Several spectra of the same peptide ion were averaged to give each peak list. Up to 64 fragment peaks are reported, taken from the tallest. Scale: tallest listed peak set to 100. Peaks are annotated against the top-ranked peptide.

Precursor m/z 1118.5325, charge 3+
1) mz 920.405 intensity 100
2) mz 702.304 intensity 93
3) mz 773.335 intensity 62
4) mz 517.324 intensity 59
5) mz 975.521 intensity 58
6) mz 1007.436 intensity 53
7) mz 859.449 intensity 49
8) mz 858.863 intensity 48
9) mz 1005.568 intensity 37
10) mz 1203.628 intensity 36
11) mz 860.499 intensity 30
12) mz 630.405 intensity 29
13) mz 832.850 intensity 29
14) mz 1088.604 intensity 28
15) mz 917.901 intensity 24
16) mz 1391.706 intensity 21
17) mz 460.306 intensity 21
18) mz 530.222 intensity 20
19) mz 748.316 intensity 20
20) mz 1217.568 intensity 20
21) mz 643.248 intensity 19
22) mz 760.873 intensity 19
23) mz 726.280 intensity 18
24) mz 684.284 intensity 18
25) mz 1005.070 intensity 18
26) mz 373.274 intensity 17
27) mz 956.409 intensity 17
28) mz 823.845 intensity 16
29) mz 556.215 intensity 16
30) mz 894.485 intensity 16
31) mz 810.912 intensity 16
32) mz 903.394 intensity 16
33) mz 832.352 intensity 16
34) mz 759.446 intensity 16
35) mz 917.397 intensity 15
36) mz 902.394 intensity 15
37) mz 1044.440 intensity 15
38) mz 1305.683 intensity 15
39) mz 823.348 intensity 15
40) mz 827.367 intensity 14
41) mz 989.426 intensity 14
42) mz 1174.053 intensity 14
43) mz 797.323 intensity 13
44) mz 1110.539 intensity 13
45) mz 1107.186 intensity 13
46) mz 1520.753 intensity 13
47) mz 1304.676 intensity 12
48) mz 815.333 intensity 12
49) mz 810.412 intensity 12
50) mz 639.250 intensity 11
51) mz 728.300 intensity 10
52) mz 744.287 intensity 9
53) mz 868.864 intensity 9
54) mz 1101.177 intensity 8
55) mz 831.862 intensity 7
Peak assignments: {"373.274": "y3 +LIK", "460.306": "y4 +S", "517.324": "y5 +G", "630.405": "y6 +I", "759.446": "y7 +E", "860.499": "y8 +T", "975.521": "y9 +D", "1088.604": "y10 +I", "1203.628": "y11 +D", "1304.676": "y12 +T", "1391.706": "y13 +S", "1520.753": "y14 +E", "760.873": "y14^2", "810.412": "y15^2 +V", "1174.053": "y22^2", "1217.568": "y23^2 +S", "702.304": "b7", "773.335": "b8 +A", "920.405": "b9 +F", "1007.436": "b10 +S", "684.284": "b7-H2O", "902.394": "b9-H2O", "989.426": "b10-H2O", "530.222": "internal-PM(ox)EGV", "556.215": "internal-PDDLD", "810.912": "y15^2+i", "903.394": "b9-H2O+i", "1305.683": "y12+i"}
Ranking:
1. TAPM(ox)EGVAFSPDDLDTAVESTDIDTEIGSLIK (secure, 99%)
Modified residues: oxidation on M4
Elemental formula: C143H229N33O57S
Calculated mass: 3352.5756 Da
Explained intensity: 63%
Bond coverage: 17 of 31

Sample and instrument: Material from Zea mays was analysed. The spectra were recorded with CID fragmentation.